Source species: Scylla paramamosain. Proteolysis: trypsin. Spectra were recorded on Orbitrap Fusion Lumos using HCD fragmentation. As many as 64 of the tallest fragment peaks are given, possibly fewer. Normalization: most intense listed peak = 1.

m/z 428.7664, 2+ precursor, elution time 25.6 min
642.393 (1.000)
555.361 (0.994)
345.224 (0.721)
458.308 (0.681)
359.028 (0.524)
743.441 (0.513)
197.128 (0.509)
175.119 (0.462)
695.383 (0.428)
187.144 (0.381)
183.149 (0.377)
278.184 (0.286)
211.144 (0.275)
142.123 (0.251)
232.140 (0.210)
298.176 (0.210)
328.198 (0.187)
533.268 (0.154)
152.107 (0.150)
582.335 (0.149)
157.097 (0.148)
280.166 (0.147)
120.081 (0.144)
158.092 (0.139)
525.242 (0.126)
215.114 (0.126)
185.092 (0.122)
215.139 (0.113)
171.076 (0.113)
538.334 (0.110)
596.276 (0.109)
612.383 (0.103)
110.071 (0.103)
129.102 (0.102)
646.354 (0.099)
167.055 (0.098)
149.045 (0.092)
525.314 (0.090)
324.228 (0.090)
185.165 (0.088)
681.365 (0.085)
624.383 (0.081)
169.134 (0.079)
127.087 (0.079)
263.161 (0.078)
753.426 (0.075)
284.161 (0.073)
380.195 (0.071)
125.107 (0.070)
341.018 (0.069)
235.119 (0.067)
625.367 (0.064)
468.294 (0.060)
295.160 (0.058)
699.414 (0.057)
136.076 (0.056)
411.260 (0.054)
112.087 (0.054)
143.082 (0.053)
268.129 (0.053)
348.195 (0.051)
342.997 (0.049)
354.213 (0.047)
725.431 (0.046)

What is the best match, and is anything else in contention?
LTSPLLGR
Assignment confidence: near certain

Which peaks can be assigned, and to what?
175.119 y1, 232.140 y2, 345.224 y3, 458.308 y4, 555.361 y5, 278.184 y5++, 642.393 y6, 743.441 y7, 215.139 b2, 158.092 y1-NH3, 215.114 y2-NH3, 328.198 y3-NH3, 538.334 y5-NH3, 624.383 y6-H2O, 625.367 y6-NH3, 725.431 y7-H2O, 197.128 b2-H2O, 284.161 b3-H2O, 187.144 a2, 157.097 SP-CO internal, 183.149 PL-CO internal, 185.092 SP internal, 211.144 PL internal, 280.166 SPL-H2O internal, 298.176 SPL internal, 324.228 PLL internal, 411.260 SPLL internal, 112.087 imm(R-NH3)